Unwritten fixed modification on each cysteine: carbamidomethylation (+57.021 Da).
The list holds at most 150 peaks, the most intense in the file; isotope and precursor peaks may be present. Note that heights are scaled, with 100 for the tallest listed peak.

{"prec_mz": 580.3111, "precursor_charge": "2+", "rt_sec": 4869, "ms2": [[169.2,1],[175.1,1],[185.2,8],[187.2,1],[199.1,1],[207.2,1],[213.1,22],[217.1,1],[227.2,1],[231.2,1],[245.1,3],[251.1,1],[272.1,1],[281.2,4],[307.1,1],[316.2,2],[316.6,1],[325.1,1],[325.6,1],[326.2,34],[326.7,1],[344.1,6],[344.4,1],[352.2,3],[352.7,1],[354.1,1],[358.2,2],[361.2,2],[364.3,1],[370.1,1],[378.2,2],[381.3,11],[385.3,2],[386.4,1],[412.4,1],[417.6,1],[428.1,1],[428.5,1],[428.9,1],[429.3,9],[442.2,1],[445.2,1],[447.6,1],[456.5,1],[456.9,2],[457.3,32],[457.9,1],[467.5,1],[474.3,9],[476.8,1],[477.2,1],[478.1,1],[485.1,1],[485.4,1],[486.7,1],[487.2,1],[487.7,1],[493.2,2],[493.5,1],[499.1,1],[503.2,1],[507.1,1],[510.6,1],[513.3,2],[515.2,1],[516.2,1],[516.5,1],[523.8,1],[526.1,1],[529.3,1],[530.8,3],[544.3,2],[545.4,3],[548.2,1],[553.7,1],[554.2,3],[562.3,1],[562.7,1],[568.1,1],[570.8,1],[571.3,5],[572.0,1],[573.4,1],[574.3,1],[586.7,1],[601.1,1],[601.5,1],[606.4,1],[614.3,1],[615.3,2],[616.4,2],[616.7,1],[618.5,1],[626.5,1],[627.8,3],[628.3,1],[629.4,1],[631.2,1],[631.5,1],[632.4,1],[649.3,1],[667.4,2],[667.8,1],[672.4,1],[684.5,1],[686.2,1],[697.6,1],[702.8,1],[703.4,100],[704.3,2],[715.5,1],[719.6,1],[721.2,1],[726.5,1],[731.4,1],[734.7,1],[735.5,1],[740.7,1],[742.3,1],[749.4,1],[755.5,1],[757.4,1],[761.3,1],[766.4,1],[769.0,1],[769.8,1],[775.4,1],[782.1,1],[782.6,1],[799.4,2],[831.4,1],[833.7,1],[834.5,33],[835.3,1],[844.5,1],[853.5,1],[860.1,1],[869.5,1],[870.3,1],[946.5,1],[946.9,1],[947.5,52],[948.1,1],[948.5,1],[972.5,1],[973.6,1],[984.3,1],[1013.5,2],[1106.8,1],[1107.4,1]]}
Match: VLLMPIDACK 99%
Chemical formula: C51H90N12O14S2 | Calculated monoisotopic mass: 1158.6141 Da | Cleavages seen: 8 of 9 | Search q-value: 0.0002 | Protein match: ADP,ATP carrier protein (AB1Y20_022401, A0AB34JJH5) | Location: 195-204 | Residues the ladder does not order: A8-C9
Peaks accounted for:
y3: 378.2
y4: 493.2
y6: 703.4
y6 2+: 352.2
y7: 834.5
y8: 947.5
y8 2+: 474.3
y9 2+: 530.8
b2: 213.1
b3: 326.2
b4: 457.3
b5: 554.2
b9: 1013.5
y3-NH3: 361.2
a2: 185.2
a4: 429.3
p-H2O 2+: 571.3
y6 M+1: 704.3
y7 M+1: 835.3

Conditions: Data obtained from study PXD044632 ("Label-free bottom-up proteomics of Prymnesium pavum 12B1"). The biological source of the sample is Prymnesium parvum. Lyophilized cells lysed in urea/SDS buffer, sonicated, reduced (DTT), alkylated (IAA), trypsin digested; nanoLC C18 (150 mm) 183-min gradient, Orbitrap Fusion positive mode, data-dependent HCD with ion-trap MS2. Sample conditions: strain: 12B1; material: lyophilized cell pellet; extract: tryptic peptides (urea/SDS lysate). Digested with trypsin. Peptides were fragmented with CID and the spectra were recorded on Orbitrap Fusion. Fragment m/z values are accurate only to about 0.5.